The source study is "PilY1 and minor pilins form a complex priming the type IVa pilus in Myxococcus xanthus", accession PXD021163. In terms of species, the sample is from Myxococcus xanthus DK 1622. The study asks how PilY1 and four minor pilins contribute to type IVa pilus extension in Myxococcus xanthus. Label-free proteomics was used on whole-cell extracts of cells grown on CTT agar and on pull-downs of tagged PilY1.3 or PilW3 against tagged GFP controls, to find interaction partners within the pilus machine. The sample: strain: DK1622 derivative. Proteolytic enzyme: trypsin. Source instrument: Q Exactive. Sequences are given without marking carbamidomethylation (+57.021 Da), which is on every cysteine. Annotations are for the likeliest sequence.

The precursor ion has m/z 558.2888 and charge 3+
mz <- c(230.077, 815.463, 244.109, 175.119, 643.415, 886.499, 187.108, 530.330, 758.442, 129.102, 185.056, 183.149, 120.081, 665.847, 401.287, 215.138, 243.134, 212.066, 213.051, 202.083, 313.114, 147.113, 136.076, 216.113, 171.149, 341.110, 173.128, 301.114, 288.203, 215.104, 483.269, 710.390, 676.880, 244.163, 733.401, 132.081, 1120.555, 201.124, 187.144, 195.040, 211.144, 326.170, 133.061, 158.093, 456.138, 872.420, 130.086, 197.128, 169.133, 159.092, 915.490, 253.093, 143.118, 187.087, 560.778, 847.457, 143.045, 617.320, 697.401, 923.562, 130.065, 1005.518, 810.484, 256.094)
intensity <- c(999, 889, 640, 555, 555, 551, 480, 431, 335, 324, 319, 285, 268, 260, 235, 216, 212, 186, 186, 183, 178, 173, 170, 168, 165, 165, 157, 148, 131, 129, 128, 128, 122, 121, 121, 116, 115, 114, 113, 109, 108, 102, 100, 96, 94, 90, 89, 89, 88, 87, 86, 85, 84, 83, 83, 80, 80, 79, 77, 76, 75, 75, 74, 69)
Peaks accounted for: 175.119 = y(1) +R; 483.269 = y(5); 710.390 = y(7) +NL; 847.457 = y(8) +H; 1005.518 = y(10) +GT; 1120.555 = y(11) +D; 560.778 = y(11)(2+); 617.320 = y(12)(2+) +I; 665.847 = y(13)(2+) +P; 244.109 = b(2) +GW; 158.093 = y(1)-NH3; 216.113 = a(2); 159.092 = imm(W)
ID: GWVPIDGTHNLGPGPR, probability 99%
Elemental formula: C75H113N23O21
Explained intensity: 19%
Cleavages seen: 9 of 15
Protein match: succinate dehydrogenase (sdhB, Q1D6J0)
Residues: 132-147
Observed mass: 1671.845 Da
Residues whose order the peaks leave open: G1-W2, G7-T8, N10-L11, G12-P15